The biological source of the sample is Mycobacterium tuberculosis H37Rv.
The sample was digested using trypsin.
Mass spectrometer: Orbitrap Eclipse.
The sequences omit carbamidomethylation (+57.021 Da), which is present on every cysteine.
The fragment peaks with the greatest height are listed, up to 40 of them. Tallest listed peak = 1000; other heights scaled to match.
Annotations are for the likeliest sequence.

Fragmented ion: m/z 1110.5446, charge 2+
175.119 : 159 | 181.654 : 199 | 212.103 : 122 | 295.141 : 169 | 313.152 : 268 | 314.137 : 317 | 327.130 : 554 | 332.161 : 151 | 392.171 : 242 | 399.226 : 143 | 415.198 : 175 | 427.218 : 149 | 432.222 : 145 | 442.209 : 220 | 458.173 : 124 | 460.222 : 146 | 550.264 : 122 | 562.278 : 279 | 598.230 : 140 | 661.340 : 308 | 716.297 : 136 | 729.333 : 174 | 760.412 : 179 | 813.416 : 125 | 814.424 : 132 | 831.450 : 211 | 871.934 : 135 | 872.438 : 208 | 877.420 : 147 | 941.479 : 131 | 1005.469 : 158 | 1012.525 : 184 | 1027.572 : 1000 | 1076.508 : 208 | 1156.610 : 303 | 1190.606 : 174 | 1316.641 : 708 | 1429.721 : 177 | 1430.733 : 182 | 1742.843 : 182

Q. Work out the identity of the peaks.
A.
m/z 175.12: y1+ +R
m/z 392.17: y3+ +GC
m/z 562.28: y5+ +GI
m/z 661.34: y6+ +V
m/z 760.41: y7+ +V
m/z 831.45: y8+ +A
m/z 1027.57: y10+ +PV
m/z 1156.61: y11+ +E
m/z 1316.64: y12+ +C
m/z 1429.72: y13+ +I
m/z 1742.84: y16+ +PTD
m/z 871.93: y16++
m/z 814.42: y8-NH3+
m/z 212.10: b3-H2O+
m/z 313.15: b4-H2O+
m/z 460.22: b5-H2O+
m/z 427.22: internal-PTDI
m/z 872.44: y16++ 13C
m/z 1430.73: y13+ 13C

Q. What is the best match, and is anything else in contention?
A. AGTTFPTDICEPVAVVGIGCR (confidence 99%)